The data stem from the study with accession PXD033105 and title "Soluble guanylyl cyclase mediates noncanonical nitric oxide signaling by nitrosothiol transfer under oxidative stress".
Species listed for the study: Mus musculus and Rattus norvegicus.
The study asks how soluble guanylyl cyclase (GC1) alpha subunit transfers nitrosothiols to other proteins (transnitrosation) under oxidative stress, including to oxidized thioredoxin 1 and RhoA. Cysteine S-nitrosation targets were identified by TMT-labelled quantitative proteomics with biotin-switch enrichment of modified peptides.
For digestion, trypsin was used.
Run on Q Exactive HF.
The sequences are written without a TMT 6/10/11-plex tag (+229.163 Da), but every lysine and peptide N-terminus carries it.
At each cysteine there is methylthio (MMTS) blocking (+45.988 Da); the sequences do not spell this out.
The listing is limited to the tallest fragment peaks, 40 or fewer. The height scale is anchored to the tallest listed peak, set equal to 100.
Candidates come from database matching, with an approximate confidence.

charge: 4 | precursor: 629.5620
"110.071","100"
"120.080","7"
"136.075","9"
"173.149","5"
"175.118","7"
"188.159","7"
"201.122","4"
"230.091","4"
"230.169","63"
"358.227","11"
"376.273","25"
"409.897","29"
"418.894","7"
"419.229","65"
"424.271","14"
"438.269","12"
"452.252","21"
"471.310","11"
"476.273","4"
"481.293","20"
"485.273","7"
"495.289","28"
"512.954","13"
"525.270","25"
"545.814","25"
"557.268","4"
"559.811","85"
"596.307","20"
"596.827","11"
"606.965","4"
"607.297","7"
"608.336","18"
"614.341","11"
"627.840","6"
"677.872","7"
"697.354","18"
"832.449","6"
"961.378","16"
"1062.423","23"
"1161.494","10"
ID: KGSGSNEHVVTCDTACK
Est. probability: 0.99
Molecular formula: C94[13C]12H178N25[15N]3O33S4 | Monoisotopic mass: 2514.2308 Da | Intensity explained: 70% | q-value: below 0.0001 | Protein: Transmembrane protein 214 (Tmem214, A1L1L2) | Residues: 451-467 | Order not shown by the fragments: K1-S5, C12-D13
Ions assigned: y1 = 376.273, y2 = 525.270, y3 = 596.307, y4 = 697.354, y6 = 961.378, y7 = 1062.423, y8 = 1161.494, b5 2+ = 438.269, b6 2+ = 495.289, b7 2+ = 559.811, b8 3+ = 419.229, b9 2+ = 677.872, b9 3+ = 452.252, b10 3+ = 485.273, b13 3+ = 606.965, internal VT = 201.122, imm(H) = 110.071, cleaved tag = 230.169, b13 3+ 13C = 607.297